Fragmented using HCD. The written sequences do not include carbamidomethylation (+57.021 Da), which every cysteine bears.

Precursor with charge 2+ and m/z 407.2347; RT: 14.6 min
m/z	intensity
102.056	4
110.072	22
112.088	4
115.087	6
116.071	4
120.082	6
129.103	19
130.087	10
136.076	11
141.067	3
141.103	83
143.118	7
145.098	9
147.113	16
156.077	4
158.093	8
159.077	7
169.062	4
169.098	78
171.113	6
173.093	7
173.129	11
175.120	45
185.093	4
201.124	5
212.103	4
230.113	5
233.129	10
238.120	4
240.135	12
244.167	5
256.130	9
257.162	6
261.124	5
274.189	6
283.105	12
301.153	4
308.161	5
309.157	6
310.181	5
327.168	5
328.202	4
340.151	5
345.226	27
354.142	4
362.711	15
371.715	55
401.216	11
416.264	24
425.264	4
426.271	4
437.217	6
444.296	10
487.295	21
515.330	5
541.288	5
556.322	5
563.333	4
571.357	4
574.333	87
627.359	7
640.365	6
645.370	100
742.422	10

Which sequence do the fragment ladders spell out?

The precursor ion at m/z 407.2347 carries charge 2+, so its neutral mass is 812.455 Da.

y series | from C-terminus | start H2O + H+ (19.018):
y1 175.120: +156.102 = R
y2 274.189: +99.069 = V
y3 345.226: +71.037 = A
y4 416.264: +71.038 = A
y5 487.295: +71.031 = A
y6 574.333: +87.038 = S
y7 645.370: +71.037 = A
y8 742.422: +97.052 = P
Subtracting the last y ion from MH+: 71.04 = A

Start at 1.007 (a proton) and follow the b series from the N-terminus:
b2 169.098: +168.091 = perhaps A + P (order unknown)
b3 240.135: +71.037 = A
b4 327.168: +87.033 = S

The sequence assigned to this spectrum is APASAAAVR, and its computed mass is 812.450 Da.

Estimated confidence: 99%
Ions assigned: imm R-NH3 (112.088), internal AS-H2O (141.067), a2 (141.103), internal AV-CO (143.118), y1-NH3 (158.093), internal AS (159.077), b2 (169.098), internal AV (171.113), y1 (175.120), internal ASA-H2O (212.103), internal ASA (230.113), internal PAS-H2O (238.120), b3 (240.135), internal PAS (256.130), y2-NH3 (257.162), y2 (274.189), internal ASAA (301.153), b4-H2O (309.157), b4 (327.168), y3-NH3 (328.202), y3 (345.226), y8-H2O 2+ (362.711), y8 2+ (371.715), y4 (416.264), y5 (487.295), y6-H2O (556.322), y6 (574.333), y7-H2O (627.359), y7 (645.370), y8 (742.422)